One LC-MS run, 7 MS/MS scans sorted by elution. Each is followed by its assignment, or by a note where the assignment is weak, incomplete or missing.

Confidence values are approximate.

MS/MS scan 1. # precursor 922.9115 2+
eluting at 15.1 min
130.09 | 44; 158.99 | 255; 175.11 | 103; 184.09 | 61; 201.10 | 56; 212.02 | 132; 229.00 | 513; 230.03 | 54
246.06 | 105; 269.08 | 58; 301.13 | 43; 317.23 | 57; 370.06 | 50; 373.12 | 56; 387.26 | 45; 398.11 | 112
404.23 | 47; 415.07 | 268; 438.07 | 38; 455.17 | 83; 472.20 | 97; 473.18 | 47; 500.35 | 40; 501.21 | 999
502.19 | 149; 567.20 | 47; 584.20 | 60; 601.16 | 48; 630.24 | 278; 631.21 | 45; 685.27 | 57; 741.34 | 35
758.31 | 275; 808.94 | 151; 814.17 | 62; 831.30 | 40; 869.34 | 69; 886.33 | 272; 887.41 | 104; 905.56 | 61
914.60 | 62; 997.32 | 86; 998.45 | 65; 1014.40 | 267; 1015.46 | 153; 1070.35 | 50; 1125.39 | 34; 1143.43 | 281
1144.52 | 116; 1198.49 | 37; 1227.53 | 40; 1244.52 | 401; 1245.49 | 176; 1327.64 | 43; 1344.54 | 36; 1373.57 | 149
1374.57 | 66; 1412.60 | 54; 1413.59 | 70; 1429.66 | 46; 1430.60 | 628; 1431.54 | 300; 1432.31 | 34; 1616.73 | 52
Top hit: NNWGQ(deam)TEQQQEPSAAR, 99%
Modified residues: deamidation on Q5
Share of listed intensity explained: 89%
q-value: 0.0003
Neutral mass: 1843.808 Da
Residues the ladder does not order: none
Peak labels:
130.09 | 44 [?]; 158.99 | 255 [imm W]; 175.11 | 103 [y1]; 184.09 | 61 [?]; 201.10 | 56 [a2]; 212.02 | 132 [b2-17]; 229.00 | 513 [b2]; 230.03 | 54 [?]
246.06 | 105 [y2]; 269.08 | 58 [?]; 301.13 | 43 [?]; 317.23 | 57 [y3]; 370.06 | 50 [?]; 373.12 | 56 [?]; 387.26 | 45 [?]; 398.11 | 112 [b3-17]
404.23 | 47 [y4]; 415.07 | 268 [b3]; 438.07 | 38 [?]; 455.17 | 83 [b4-17]; 472.20 | 97 [b4]; 473.18 | 47 [?]; 500.35 | 40 [?]; 501.21 | 999 [y5]
502.19 | 149 [y5 13C]; 567.20 | 47 [?]; 584.20 | 60 [b5-17]; 601.16 | 48 [b5]; 630.24 | 278 [y6]; 631.21 | 45 [y6 13C]; 685.27 | 57 [b6-17]; 741.34 | 35 [y7-17]
758.31 | 275 [y7]; 808.94 | 151 [y14^2]; 814.17 | 62 [b7-17]; 831.30 | 40 [b7]; 869.34 | 69 [y8-17]; 886.33 | 272 [y8]; 887.41 | 104 [y8 13C]; 905.56 | 61 [?]
914.60 | 62 [?]; 997.32 | 86 [y9-17]; 998.45 | 65 [y9-17 13C]; 1014.40 | 267 [y9]; 1015.46 | 153 [y9 13C]; 1070.35 | 50 [b9-17]; 1125.39 | 34 [y10-18]; 1143.43 | 281 [y10]
1144.52 | 116 [y10 13C]; 1198.49 | 37 [b10-17]; 1227.53 | 40 [y11-17]; 1244.52 | 401 [y11]; 1245.49 | 176 [y11 13C]; 1327.64 | 43 [?]; 1344.54 | 36 [b11]; 1373.57 | 149 [y12]
1374.57 | 66 [y12 13C]; 1412.60 | 54 [y13-18]; 1413.59 | 70 [?]; 1429.66 | 46 [?]; 1430.60 | 628 [y13]; 1431.54 | 300 [y13 13C]; 1432.31 | 34 [?]; 1616.73 | 52 [y14]

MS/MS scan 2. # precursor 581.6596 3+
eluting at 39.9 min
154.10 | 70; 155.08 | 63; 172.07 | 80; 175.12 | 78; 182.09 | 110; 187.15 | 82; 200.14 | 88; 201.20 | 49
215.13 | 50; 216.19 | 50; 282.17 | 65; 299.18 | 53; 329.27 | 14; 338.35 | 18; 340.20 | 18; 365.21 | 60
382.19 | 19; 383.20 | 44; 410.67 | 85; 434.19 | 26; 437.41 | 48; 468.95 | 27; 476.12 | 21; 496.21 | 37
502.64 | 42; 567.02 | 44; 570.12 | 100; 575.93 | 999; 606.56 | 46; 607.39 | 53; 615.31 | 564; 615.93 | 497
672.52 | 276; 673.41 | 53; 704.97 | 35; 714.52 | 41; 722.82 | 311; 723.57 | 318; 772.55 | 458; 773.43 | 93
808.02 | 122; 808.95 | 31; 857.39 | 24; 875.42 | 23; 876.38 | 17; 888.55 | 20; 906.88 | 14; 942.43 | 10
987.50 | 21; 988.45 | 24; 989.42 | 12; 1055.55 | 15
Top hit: no reliable match
Neutral mass: 1741.957 Da

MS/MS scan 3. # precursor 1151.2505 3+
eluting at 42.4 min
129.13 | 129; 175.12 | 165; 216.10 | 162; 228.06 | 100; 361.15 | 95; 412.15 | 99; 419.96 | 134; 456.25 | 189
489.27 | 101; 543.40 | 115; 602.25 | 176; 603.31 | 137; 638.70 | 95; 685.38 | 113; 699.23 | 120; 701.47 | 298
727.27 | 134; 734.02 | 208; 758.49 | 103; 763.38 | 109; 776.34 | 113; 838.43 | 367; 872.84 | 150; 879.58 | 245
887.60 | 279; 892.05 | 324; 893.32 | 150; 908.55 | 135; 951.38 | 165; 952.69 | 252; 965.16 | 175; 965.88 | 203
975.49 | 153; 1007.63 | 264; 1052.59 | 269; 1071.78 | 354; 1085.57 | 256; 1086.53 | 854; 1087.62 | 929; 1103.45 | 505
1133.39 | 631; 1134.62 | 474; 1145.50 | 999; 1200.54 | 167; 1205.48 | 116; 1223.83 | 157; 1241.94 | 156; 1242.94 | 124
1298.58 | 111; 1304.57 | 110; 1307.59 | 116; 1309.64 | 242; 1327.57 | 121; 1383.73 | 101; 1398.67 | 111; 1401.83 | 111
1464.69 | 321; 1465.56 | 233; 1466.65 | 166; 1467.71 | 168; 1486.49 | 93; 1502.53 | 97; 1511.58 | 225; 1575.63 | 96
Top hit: NTTIPTK(carb)HSQVFSTAEDNQSAVTIHVLQGER, 35%
Neutral mass: 3450.730 Da
Peak labels:
129.13 | 129 [?]; 175.12 | 165 [y1]; 216.10 | 162 [b2]; 228.06 | 100 [?]; 361.15 | 95 [y3]; 412.15 | 99 [b4-18]; 419.96 | 134 [y7^2]; 456.25 | 189 [?]
489.27 | 101 [y4]; 543.40 | 115 [?]; 602.25 | 176 [y5]; 603.31 | 137 [?]; 638.70 | 95 [?]; 685.38 | 113 [?]; 699.23 | 120 [?]; 701.47 | 298 [y6]
727.27 | 134 [?]; 734.02 | 208 [?]; 758.49 | 103 [?]; 763.38 | 109 [?]; 776.34 | 113 [y14^2]; 838.43 | 367 [y7]; 872.84 | 150 [?]; 879.58 | 245 [?]
887.60 | 279 [?]; 892.05 | 324 [?]; 893.32 | 150 [b16^2]; 908.55 | 135 [a8]; 951.38 | 165 [y8 or b17^2]; 952.69 | 252 [?]; 965.16 | 175 [?]; 965.88 | 203 [?]
975.49 | 153 [?]; 1007.63 | 264 [?]; 1052.59 | 269 [y9]; 1071.78 | 354 [b19^2]; 1085.57 | 256 [?]; 1086.53 | 854 [?]; 1087.62 | 929 [?]; 1103.45 | 505 [?]
1133.39 | 631 [?]; 1134.62 | 474 [?]; 1145.50 | 999 [precursor-18^3]; 1200.54 | 167 [b22^2]; 1205.48 | 116 [?]; 1223.83 | 157 [?]; 1241.94 | 156 [?]; 1242.94 | 124 [?]
1298.58 | 111 [b24-18^2]; 1304.57 | 110 [?]; 1307.59 | 116 [b24^2]; 1309.64 | 242 [y12]; 1327.57 | 121 [y24^2]; 1383.73 | 101 [?]; 1398.67 | 111 [?]; 1401.83 | 111 [?]
1464.69 | 321 [?]; 1465.56 | 233 [?]; 1466.65 | 166 [?]; 1467.71 | 168 [b13-17]; 1486.49 | 93 [?]; 1502.53 | 97 [?]; 1511.58 | 225 [y27^2]; 1575.63 | 96 [?]

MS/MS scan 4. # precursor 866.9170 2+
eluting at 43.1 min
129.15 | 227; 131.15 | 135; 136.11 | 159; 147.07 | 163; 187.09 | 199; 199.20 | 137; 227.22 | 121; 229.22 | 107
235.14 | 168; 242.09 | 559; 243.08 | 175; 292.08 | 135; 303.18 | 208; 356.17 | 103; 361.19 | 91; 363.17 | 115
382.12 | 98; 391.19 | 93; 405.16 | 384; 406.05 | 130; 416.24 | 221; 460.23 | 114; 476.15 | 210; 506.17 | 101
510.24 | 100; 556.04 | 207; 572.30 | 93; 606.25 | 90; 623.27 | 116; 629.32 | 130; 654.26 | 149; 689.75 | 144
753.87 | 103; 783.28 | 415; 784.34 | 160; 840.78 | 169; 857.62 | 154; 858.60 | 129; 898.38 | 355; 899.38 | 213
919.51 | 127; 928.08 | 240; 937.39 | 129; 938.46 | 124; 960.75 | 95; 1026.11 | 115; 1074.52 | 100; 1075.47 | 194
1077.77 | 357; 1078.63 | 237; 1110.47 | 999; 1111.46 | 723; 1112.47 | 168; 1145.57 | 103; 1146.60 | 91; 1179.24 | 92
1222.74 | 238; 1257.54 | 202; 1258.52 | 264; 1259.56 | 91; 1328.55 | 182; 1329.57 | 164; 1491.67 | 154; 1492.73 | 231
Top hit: IQYAFPDN(deam)EGHVSVR, 98%
Modified residues: deamidation on N8
Share of listed intensity explained: 46%
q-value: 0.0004
Neutral mass: 1731.819 Da
Residues the ladder does not order: I1-Q2, P6-D7, G10-H11, S13-R15
Peak labels:
129.15 | 227 [?]; 131.15 | 135 [?]; 136.11 | 159 [imm Y]; 147.07 | 163 [?]; 187.09 | 199 [?]; 199.20 | 137 [?]; 227.22 | 121 [?]; 229.22 | 107 [?]
235.14 | 168 [?]; 242.09 | 559 [b2]; 243.08 | 175 [?]; 292.08 | 135 [?]; 303.18 | 208 [?]; 356.17 | 103 [?]; 361.19 | 91 [y3]; 363.17 | 115 [?]
382.12 | 98 [?]; 391.19 | 93 [?]; 405.16 | 384 [b3]; 406.05 | 130 [b3 13C]; 416.24 | 221 [?]; 460.23 | 114 [y4]; 476.15 | 210 [b4]; 506.17 | 101 [?]
510.24 | 100 [?]; 556.04 | 207 [?]; 572.30 | 93 [?]; 606.25 | 90 [b5-17]; 623.27 | 116 [b5]; 629.32 | 130 [y11^2]; 654.26 | 149 [y6]; 689.75 | 144 [?]
753.87 | 103 [?]; 783.28 | 415 [y7]; 784.34 | 160 [y7 13C]; 840.78 | 169 [?]; 857.62 | 154 [?]; 858.60 | 129 [?]; 898.38 | 355 [y8]; 899.38 | 213 [y8 13C]
919.51 | 127 [?]; 928.08 | 240 [?]; 937.39 | 129 [?]; 938.46 | 124 [?]; 960.75 | 95 [?]; 1026.11 | 115 [?]; 1074.52 | 100 [?]; 1075.47 | 194 [?]
1077.77 | 357 [?]; 1078.63 | 237 [?]; 1110.47 | 999 [y10]; 1111.46 | 723 [y10 13C]; 1112.47 | 168 [?]; 1145.57 | 103 [?]; 1146.60 | 91 [?]; 1179.24 | 92 [?]
1222.74 | 238 [?]; 1257.54 | 202 [y11]; 1258.52 | 264 [?]; 1259.56 | 91 [?]; 1328.55 | 182 [y12]; 1329.57 | 164 [y12 13C]; 1491.67 | 154 [y13]; 1492.73 | 231 [?]

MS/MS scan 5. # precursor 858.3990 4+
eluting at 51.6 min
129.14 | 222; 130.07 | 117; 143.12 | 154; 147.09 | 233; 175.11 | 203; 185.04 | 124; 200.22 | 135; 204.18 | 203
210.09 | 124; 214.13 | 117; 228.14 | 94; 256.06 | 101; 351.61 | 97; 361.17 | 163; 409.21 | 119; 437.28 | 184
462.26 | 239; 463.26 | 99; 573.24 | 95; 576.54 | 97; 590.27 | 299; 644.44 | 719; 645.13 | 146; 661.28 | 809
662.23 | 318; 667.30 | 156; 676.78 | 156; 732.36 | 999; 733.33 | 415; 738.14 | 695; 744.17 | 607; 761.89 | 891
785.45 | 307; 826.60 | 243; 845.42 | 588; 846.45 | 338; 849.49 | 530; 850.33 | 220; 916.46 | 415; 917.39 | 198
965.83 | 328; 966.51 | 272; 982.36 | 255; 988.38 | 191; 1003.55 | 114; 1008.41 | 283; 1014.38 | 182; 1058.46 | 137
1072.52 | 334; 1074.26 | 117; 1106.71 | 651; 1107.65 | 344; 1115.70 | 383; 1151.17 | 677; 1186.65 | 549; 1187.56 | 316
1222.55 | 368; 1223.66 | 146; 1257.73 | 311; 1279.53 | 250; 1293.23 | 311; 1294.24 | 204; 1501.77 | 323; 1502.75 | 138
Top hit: M(ox)EAERLAQMQQLSHQDDDSAAAAALAAQTGER selected as M+1, 65%; or M(ox)EAERLAQMQQ(deam)LSHQDDDSAAAAALAAQTGER, 5%; or M(ox)EAERLAQMQ(deam)QLSHQDDDSAAAAALAAQTGER, 5%
Neutral mass: 3429.567 Da (M+1 peak)
Peak labels (top candidate):
129.14 | 222 [?]; 130.07 | 117 [?]; 143.12 | 154 [?]; 147.09 | 233 [?]; 175.11 | 203 [y1]; 185.04 | 124 [?]; 200.22 | 135 [?]; 204.18 | 203 [?]
210.09 | 124 [?]; 214.13 | 117 [?]; 228.14 | 94 [?]; 256.06 | 101 [?]; 351.61 | 97 [?]; 361.17 | 163 [y3]; 409.21 | 119 [b7^2]; 437.28 | 184 [?]
462.26 | 239 [y4]; 463.26 | 99 [y4 13C]; 573.24 | 95 [y5-17]; 576.54 | 97 [?]; 590.27 | 299 [y5]; 644.44 | 719 [y14^2]; 645.13 | 146 [?]; 661.28 | 809 [y6]
662.23 | 318 [y6 13C]; 667.30 | 156 [b11^2]; 676.78 | 156 [b17^3]; 732.36 | 999 [y7]; 733.33 | 415 [y7 13C]; 738.14 | 695 [?]; 744.17 | 607 [b19^3]; 761.89 | 891 [?]
785.45 | 307 [y23^3]; 826.60 | 243 [?]; 845.42 | 588 [y8]; 846.45 | 338 [y8 13C]; 849.49 | 530 [?]; 850.33 | 220 [?]; 916.46 | 415 [y9]; 917.39 | 198 [y9 13C]
965.83 | 328 [?]; 966.51 | 272 [?]; 982.36 | 255 [?]; 988.38 | 191 [?]; 1003.55 | 114 [?]; 1008.41 | 283 [?]; 1014.38 | 182 [b17^2]; 1058.46 | 137 [y11 or b9-18]
1072.52 | 334 [?]; 1074.26 | 117 [?]; 1106.71 | 651 [?]; 1107.65 | 344 [?]; 1115.70 | 383 [b19^2]; 1151.17 | 677 [b20^2]; 1186.65 | 549 [b21^2]; 1187.56 | 316 [?]
1222.55 | 368 [?]; 1223.66 | 146 [?]; 1257.73 | 311 [b23^2]; 1279.53 | 250 [?]; 1293.23 | 311 [b24^2]; 1294.24 | 204 [?]; 1501.77 | 323 [?]; 1502.75 | 138 [?]

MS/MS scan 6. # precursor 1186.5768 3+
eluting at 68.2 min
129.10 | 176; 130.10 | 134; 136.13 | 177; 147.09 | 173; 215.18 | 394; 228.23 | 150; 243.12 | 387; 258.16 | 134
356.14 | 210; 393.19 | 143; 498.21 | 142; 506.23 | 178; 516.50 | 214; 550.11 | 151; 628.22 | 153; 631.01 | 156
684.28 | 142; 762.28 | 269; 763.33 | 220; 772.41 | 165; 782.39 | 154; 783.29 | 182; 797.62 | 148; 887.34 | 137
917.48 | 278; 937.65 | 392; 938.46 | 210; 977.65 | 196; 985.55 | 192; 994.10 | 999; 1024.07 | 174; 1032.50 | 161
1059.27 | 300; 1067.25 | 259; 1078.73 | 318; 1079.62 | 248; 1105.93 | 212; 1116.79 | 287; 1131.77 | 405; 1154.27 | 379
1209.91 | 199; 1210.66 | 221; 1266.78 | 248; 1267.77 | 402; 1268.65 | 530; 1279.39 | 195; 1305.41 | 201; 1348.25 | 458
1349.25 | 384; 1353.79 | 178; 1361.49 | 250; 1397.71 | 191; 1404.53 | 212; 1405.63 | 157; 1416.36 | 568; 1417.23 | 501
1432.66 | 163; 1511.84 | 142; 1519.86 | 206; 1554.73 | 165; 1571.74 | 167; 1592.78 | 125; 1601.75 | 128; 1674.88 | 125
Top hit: EILYNDIYNWDNEPSTNTLEVHIHNLRDK selected as M+2, 65%; or EILYN(deam)DIYNWDNEPSTNTLEVHIHNLRDK selected as M+1, 25%
The extra dalton could be deamidation or an isotope peak.
Neutral mass: 3556.709 Da (M+2 peak)
Peak labels (top candidate):
129.10 | 176 [y1-18]; 130.10 | 134 [?]; 136.13 | 177 [imm Y]; 147.09 | 173 [y1]; 215.18 | 394 [a2]; 228.23 | 150 [?]; 243.12 | 387 [b2]; 258.16 | 134 [?]
356.14 | 210 [b3]; 393.19 | 143 [?]; 498.21 | 142 [?]; 506.23 | 178 [?]; 516.50 | 214 [?]; 550.11 | 151 [?]; 628.22 | 153 [?]; 631.01 | 156 [y10^2]
684.28 | 142 [?]; 762.28 | 269 [?]; 763.33 | 220 [?]; 772.41 | 165 [?]; 782.39 | 154 [y6]; 783.29 | 182 [?]; 797.62 | 148 [?]; 887.34 | 137 [?]
917.48 | 278 [?]; 937.65 | 392 [y16^2]; 938.46 | 210 [?]; 977.65 | 196 [?]; 985.55 | 192 [?]; 994.10 | 999 [?]; 1024.07 | 174 [?]; 1032.50 | 161 [y8]
1059.27 | 300 [y18^2]; 1067.25 | 259 [?]; 1078.73 | 318 [?]; 1079.62 | 248 [?]; 1105.93 | 212 [?]; 1116.79 | 287 [y19^2]; 1131.77 | 405 [y9]; 1154.27 | 379 [?]
1209.91 | 199 [y20^2]; 1210.66 | 221 [?]; 1266.78 | 248 [y21^2]; 1267.77 | 402 [?]; 1268.65 | 530 [?]; 1279.39 | 195 [?]; 1305.41 | 201 [?]; 1348.25 | 458 [y22^2]
1349.25 | 384 [?]; 1353.79 | 178 [?]; 1361.49 | 250 [?]; 1397.71 | 191 [?]; 1404.53 | 212 [y23^2]; 1405.63 | 157 [?]; 1416.36 | 568 [?]; 1417.23 | 501 [?]
1432.66 | 163 [?]; 1511.84 | 142 [?]; 1519.86 | 206 [?]; 1554.73 | 165 [?]; 1571.74 | 167 [y13-17]; 1592.78 | 125 [?]; 1601.75 | 128 [?]; 1674.88 | 125 [?]

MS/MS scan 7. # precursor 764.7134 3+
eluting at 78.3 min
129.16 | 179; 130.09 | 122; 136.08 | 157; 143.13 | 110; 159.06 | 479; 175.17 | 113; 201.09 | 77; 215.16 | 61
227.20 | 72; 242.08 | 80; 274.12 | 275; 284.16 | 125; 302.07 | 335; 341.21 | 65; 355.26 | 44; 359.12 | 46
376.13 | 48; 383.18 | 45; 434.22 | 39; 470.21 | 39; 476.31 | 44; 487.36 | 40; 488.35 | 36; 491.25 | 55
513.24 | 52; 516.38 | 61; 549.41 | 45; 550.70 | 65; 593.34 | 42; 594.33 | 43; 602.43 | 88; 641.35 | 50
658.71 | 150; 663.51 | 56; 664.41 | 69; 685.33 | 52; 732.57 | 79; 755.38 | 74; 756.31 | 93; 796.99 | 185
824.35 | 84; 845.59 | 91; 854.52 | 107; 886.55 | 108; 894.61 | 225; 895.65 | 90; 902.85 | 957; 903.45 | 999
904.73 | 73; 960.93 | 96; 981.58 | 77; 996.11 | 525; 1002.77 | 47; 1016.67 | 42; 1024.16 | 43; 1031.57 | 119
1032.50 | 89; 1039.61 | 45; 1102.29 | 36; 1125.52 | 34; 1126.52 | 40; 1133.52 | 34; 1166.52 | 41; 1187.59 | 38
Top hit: DWWPN(deam)QLRVDLLNQHSNR, 85%; or DWWPNQ(deam)LRVDLLNQHSNR, 10%
Positional isomers that this scan does not fully resolve.
Modified residues: deamidation on N5
Share of listed intensity explained: 48%
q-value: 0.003
Neutral mass: 2291.118 Da
Residues the ladder does not order: D1-W2, Q6-D10
Peak labels (top candidate):
129.16 | 179 [?]; 130.09 | 122 [?]; 136.08 | 157 [?]; 143.13 | 110 [?]; 159.06 | 479 [imm W]; 175.17 | 113 [y1]; 201.09 | 77 [?]; 215.16 | 61 [?]
227.20 | 72 [?]; 242.08 | 80 [?]; 274.12 | 275 [a2]; 284.16 | 125 [b2-18]; 302.07 | 335 [b2]; 341.21 | 65 [?]; 355.26 | 44 [?]; 359.12 | 46 [y3-17]
376.13 | 48 [y3]; 383.18 | 45 [?]; 434.22 | 39 [?]; 470.21 | 39 [b3-18]; 476.31 | 44 [?]; 487.36 | 40 [?]; 488.35 | 36 [?]; 491.25 | 55 [y8^2]
513.24 | 52 [y4]; 516.38 | 61 [?]; 549.41 | 45 [?]; 550.70 | 65 [?]; 593.34 | 42 [?]; 594.33 | 43 [?]; 602.43 | 88 [y15^3]; 641.35 | 50 [y5]
658.71 | 150 [?]; 663.51 | 56 [?]; 664.41 | 69 [?]; 685.33 | 52 [?]; 732.57 | 79 [?]; 755.38 | 74 [y6]; 756.31 | 93 [?]; 796.99 | 185 [y13^2]
824.35 | 84 [?]; 845.59 | 91 [y14-18^2]; 854.52 | 107 [y14^2]; 886.55 | 108 [?]; 894.61 | 225 [?]; 895.65 | 90 [?]; 902.85 | 957 [?]; 903.45 | 999 [y15^2]
904.73 | 73 [?]; 960.93 | 96 [?]; 981.58 | 77 [y8]; 996.11 | 525 [y16^2]; 1002.77 | 47 [b16^2]; 1016.67 | 42 [?]; 1024.16 | 43 [?]; 1031.57 | 119 [?]
1032.50 | 89 [?]; 1039.61 | 45 [?]; 1102.29 | 36 [?]; 1125.52 | 34 [?]; 1126.52 | 40 [?]; 1133.52 | 34 [?]; 1166.52 | 41 [?]; 1187.59 | 38 [?]

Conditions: Proteins were cut into peptides with trypsin. Recorded with HCD fragmentation (instrument: Orbitrap Fusion). The fragment scans are low resolution (about ±0.5 m/z).